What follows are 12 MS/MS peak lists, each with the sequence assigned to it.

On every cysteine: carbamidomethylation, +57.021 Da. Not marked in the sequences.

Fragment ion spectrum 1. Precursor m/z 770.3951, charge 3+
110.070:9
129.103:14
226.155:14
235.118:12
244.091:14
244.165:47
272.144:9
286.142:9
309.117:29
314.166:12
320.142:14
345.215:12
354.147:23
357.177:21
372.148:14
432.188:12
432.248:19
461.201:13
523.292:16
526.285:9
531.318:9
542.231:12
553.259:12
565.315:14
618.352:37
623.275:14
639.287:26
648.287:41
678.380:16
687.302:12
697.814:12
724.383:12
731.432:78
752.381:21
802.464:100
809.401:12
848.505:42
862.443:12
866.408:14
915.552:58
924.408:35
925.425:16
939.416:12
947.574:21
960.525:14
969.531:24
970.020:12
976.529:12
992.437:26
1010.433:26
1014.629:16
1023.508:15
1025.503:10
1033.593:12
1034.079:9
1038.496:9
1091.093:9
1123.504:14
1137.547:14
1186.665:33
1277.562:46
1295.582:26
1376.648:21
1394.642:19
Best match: EGANPGFHEAIGDVLALSVSTPK (confident, 99%)
Ions assigned: y2 (244.165); y3 (345.215); y4 (432.248); y5 (531.318); y6 (618.352); y7 (731.432); y8 (802.464); y9 (915.552); y10 (1014.629); y12 (1186.665); y19 2+ (969.531); b4 (372.148); b10 (1010.433); b11 (1123.504); b13 (1295.582); b13 2+ (648.287); b14 (1394.642); b14 2+ (697.814); y1-H2O (129.103); y2-H2O (226.155); y19-H2O 2+ (960.525); b4-H2O (354.147); b9-H2O 2+ (461.201); b10-H2O (992.437); b11-H2O 2+ (553.259); b13-H2O (1277.562); b13-H2O 2+ (639.287); b14-H2O (1376.648); int. IGD (286.142); int. AIGD (357.177); imm H (110.070)

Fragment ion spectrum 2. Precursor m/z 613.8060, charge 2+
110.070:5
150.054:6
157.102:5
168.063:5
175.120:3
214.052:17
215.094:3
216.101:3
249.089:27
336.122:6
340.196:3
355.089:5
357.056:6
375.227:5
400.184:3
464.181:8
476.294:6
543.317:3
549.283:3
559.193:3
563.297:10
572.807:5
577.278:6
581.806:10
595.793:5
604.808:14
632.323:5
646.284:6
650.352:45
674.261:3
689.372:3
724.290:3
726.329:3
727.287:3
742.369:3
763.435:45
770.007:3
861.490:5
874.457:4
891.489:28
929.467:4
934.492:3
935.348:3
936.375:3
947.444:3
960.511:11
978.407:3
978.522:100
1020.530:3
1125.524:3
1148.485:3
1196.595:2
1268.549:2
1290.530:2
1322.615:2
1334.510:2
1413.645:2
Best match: TM[Oxidation]SQLSSTLSR (confident, 99%)
Ions assigned: y1 (175.120); y6 (650.352); y7 (763.435); y8 (891.489); y9 (978.522); b2 (249.089); b3 (336.122); b4 (464.181); y8-NH3 (874.457); y9-H2O (960.511); b4-CH4SO (400.184); b6-H2O (646.284); b9-H2O (947.444); precursor-CH4SO 2+ (581.806); precursor-H2O 2+ (604.808)

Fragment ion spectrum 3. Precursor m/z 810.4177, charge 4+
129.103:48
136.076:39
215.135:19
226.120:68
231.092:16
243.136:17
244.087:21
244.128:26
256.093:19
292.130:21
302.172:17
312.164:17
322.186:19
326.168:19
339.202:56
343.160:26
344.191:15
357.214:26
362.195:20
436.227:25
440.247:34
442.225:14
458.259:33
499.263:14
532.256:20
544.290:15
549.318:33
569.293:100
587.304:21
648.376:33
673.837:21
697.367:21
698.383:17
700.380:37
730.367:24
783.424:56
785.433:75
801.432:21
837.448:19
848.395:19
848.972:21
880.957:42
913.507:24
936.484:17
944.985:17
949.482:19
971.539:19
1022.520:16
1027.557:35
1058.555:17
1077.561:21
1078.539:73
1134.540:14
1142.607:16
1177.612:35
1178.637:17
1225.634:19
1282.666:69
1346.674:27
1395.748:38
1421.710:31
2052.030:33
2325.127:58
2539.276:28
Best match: KDLTDIPLTGEVLTWFTDGNNYVVEDKR (probable, 90%)
Ions assigned: y8 (1022.520); b2 (244.128); b3 (357.214); b4 (458.259); b7 (783.424); b12 (1282.666); b13 (1395.748); b13 2+ (698.383); b24 2+ (1346.674); y20-H2O (2325.127); b2-H2O (226.120); b3-H2O (339.202); b4-H2O (440.247); int. DIP (326.168); imm Y (136.076)

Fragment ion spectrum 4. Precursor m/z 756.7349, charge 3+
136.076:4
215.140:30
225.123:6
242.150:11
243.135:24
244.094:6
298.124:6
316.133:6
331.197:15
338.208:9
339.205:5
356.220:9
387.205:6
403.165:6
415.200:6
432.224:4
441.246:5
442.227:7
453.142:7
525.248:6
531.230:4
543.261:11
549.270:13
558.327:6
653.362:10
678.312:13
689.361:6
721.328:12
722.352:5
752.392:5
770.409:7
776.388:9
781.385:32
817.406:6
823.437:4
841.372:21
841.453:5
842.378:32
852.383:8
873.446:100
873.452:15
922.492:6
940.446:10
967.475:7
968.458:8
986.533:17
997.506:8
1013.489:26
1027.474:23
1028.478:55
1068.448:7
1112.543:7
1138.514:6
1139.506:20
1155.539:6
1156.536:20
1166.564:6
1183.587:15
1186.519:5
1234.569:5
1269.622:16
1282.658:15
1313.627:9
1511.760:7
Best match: VAPSLGQTSVAGDVLPSMVQPSK (probable, 90%)
Ions assigned: y3 (331.197); y5 (558.327); y6 (689.361); y7 (776.388); y8 (873.452); y9 (986.533); b7 (653.362); b9 (841.453); b13 (1183.587); b14 (1282.658); y4-H2O (441.246); y4-NH3 (442.227); b9-H2O (823.437); b10-H2O (922.492); b13-NH3 (1166.564)

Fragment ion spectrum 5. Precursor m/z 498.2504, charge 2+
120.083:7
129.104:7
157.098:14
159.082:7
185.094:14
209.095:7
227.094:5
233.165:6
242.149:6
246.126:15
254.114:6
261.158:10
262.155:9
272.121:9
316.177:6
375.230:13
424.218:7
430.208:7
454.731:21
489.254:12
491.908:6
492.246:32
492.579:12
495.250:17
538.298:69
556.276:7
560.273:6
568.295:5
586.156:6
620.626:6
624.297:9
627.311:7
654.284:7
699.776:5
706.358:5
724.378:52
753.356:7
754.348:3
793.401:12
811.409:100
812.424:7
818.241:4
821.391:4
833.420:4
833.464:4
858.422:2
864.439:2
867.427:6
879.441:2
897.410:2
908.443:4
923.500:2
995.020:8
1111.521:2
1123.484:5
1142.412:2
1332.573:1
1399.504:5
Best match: SPSWYLSR (confident, 99%)
Ions assigned: y2 (262.155); y3 (375.230); y4 (538.298); y5 (724.378); y6 (811.409); y7 2+ (454.731); b2 (185.094); b3 (272.121); b7 (821.391); y5-H2O (706.358); y6-H2O (793.401); b3-H2O (254.114); a2 (157.098); precursor-H2O 2+ (489.254)

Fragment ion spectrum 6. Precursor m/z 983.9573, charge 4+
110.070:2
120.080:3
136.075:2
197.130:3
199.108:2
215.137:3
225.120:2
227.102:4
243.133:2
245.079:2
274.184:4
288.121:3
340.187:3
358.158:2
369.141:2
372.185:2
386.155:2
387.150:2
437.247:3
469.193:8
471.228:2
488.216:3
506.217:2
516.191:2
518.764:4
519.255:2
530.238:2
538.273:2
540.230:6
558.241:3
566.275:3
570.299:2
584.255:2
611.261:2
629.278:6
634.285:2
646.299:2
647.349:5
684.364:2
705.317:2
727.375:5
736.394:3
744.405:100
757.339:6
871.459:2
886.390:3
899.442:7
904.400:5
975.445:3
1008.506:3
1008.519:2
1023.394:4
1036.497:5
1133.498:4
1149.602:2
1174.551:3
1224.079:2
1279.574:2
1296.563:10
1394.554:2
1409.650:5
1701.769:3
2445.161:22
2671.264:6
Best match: EIEDAAQFATADPEPPLEELGYHIYCNDPPFEVR (probable, 90%)
Ions assigned: y2 (274.184); y5 (647.349); y6 (744.405); y9 (1133.498); y10 (1296.563); y11 (1409.650); y11 2+ (705.317); y19 2+ (1174.551); y20 (2445.161); y22 (2671.264); b2 (243.133); b5 (558.241); b6 (629.278); b7 (757.339); b8 (904.400); b9 (975.445); y6-NH3 (727.375); b2-H2O (225.120); b4-H2O (469.193); b5-H2O (540.230); b6-H2O (611.261); b8-H2O (886.390); a2 (215.137); int. PE-CO (199.108); int. PE (227.102); int. TAD (288.121); int. PLE (340.187); int. IED (358.158); int. EDAA (387.150); imm H (110.070); imm F (120.080); imm Y (136.075)

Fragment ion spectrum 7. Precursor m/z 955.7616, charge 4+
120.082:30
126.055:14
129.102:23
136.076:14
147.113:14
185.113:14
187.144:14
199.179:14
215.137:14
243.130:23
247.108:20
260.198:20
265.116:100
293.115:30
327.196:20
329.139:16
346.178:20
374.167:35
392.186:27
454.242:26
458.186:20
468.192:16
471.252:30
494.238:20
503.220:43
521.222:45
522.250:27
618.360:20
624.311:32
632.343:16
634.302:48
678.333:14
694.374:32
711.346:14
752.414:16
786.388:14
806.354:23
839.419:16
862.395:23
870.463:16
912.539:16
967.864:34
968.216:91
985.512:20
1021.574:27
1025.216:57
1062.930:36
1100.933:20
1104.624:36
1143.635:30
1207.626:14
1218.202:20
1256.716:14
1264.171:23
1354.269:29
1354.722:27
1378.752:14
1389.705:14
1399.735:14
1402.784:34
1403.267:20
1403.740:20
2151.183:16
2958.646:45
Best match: EYVELLDGPPGSEIIGKICGGISLVFRSSSNIATIK (probable, 90%)
Ions assigned: y1 (147.113); y2 (260.198); y20 (2151.183); y21 2+ (1104.624); y26 2+ (1354.269); y27 2+ (1402.784); y28 3+ (967.864); y29 (2958.646); y30 3+ (1025.216); y31 3+ (1062.930); y33 3+ (1143.635); b2 (293.115); b3 (392.186); b4 (521.222); b5 (634.302); y1-H2O (129.102); b3-H2O (374.167); b4-H2O (503.220); a2 (265.116); imm F (120.082); imm Y (136.076)

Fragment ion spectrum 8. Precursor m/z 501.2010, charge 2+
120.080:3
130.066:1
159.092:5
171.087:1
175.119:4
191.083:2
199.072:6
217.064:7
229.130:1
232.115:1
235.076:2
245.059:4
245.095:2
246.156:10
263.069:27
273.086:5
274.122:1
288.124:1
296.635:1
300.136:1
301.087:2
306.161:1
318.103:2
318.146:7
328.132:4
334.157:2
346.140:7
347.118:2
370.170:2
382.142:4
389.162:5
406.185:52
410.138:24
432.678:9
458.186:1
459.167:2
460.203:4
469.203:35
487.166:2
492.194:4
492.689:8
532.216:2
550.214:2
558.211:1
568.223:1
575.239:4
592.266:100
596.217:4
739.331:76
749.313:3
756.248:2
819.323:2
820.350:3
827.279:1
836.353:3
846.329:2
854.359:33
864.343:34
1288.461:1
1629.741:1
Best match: M[Oxidation]DFWCAR (confident, 99%)
Ions assigned: y1 (175.119); y2 (246.156); y3 (406.185); y4 (592.266); y4 2+ (296.635); y5 (739.331); y5 2+ (370.170); y6 (854.359); b2 (263.069); b3 (410.138); b4 (596.217); b5 (756.248); b6 (827.279); y2-NH3 (229.130); y3-NH3 (389.162); y4-NH3 (575.239); y4-NH3 2+ (288.124); y6-H2O (836.353); b2-CH4SO (199.072); b2-H2O (245.059); b3-CH4SO (346.140); b4-CH4SO (532.216); a2 (235.076); a3 (382.142); a4 (568.223); precursor-CH4SO 2+ (469.203); precursor-H2O 2+ (492.194); precursor-NH3 2+ (492.689); int. FW-CO (306.161); int. FW (334.157); int. WC (347.118); imm F (120.080); imm W (159.092)

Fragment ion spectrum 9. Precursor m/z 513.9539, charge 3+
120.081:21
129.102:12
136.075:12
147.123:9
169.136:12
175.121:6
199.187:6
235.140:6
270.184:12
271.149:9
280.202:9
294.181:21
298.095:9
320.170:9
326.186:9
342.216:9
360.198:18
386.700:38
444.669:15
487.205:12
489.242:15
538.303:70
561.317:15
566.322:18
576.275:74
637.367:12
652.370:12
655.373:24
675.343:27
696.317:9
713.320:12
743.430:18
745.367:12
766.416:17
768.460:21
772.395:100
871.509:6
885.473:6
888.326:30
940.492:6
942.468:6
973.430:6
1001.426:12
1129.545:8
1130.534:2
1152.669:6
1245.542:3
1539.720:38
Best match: VNGVLTALPVSEAGGR (probable, 90%)
Ions assigned: y1 (175.121); y4 (360.198); y5 (489.242); y6 (576.275); y7 (675.343); y8 (772.395); y8 2+ (386.700); y9 (885.473); b7 (655.373); b8 (768.460); y3-H2O (271.149); b6-H2O (566.322); b7-H2O (637.367); int. GVL (270.184)

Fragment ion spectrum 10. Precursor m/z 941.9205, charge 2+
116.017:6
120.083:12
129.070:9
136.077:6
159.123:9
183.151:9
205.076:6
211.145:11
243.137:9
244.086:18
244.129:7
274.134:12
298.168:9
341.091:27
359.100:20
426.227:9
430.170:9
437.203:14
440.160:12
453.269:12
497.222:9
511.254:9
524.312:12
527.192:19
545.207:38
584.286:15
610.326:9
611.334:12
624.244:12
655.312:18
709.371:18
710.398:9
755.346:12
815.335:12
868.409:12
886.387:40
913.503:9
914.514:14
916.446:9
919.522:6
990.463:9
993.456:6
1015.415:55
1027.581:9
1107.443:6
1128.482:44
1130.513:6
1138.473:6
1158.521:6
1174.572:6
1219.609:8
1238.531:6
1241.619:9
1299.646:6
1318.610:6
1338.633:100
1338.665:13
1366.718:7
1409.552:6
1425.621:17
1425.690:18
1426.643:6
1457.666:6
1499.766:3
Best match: [Gln->pyro-Glu]-QCSVSPLLEACAFMMR (confident, 99%)
Ions assigned: y3 (437.203); y5 (655.312); y6 (815.335); y7 (886.387); y8 (1015.415); y9 (1128.482); y11 (1338.633); y12 (1425.690); b3 (359.100); b5 (545.207); b7 (755.346); b8 (868.409); b3-H2O (341.091); b4-H2O (440.160); b5-H2O (527.192); b6-H2O (624.244); int. PL-CO (183.151); int. PL (211.145); int. LE (243.137); int. PLLE (453.269); int. PLLEA (524.312); imm F (120.083)

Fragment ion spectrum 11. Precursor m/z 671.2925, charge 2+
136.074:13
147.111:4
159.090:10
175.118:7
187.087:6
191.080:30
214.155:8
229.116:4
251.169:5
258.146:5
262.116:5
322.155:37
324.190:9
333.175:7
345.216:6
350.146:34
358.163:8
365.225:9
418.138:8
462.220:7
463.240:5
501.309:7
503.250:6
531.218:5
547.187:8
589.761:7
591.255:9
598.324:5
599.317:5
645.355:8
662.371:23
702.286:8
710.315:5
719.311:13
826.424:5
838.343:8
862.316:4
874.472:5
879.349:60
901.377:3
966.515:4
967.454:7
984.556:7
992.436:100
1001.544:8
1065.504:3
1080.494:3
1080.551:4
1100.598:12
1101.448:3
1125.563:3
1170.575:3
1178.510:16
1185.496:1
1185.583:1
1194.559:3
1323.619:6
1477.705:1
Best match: YWLCQEEADK (confident, 99%)
Ions assigned: y1 (147.111); y3 (333.175); y4 (462.220); y5 (591.255); y6 (719.311); y7 (879.349); y8 (992.436); y9 (1178.510); y9 2+ (589.761); b2 (350.146); b3 (463.240); y6-NH3 (702.286); y7-NH3 (862.316); a2 (322.155); int. CQE (418.138); int. LCQE (531.218); imm Y (136.074); imm W (159.090)

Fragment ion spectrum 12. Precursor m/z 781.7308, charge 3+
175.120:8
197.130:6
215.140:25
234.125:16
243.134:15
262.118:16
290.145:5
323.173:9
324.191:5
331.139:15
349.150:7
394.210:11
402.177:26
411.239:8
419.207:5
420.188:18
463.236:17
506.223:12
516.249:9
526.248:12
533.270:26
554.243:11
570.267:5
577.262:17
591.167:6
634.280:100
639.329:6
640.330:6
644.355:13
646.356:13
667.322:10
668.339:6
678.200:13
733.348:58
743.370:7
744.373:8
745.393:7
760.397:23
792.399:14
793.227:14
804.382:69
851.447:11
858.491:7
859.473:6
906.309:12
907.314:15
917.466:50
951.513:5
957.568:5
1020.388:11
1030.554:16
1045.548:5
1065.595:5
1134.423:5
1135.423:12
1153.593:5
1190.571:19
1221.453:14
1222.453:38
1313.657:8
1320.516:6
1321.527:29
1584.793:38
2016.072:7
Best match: NFSAIINPPQACILAVGASEDR (confident, 99%)
Ions assigned: y1 (175.120); y2 (290.145); y4 (506.223); y5 (577.262); y6 (634.280); y7 (733.348); y8 (804.382); y9 (917.466); y10 (1030.554); y11 (1190.571); y15 2+ (792.399); b2 (262.118); b3 (349.150); b4 (420.188); b5 (533.270); b6 (646.356); b7 (760.397); b11 (1153.593); b12 (1313.657); b3-H2O (331.139); b4-H2O (402.177); b5-NH3 (516.249); b7-NH3 (743.370); a2 (234.125); int. PPQ (323.173); int. PPQA (394.210); int. PPQAC (554.243); int. PQACI (570.267); int. PPQACI (667.322)

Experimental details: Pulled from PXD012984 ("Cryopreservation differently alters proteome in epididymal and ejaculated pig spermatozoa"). Species sampled: Sus scrofa domesticus. Sample conditions: material: spermatozoa. Proteolysis was carried out with trypsin. Spectra were acquired on TripleTOF 5600.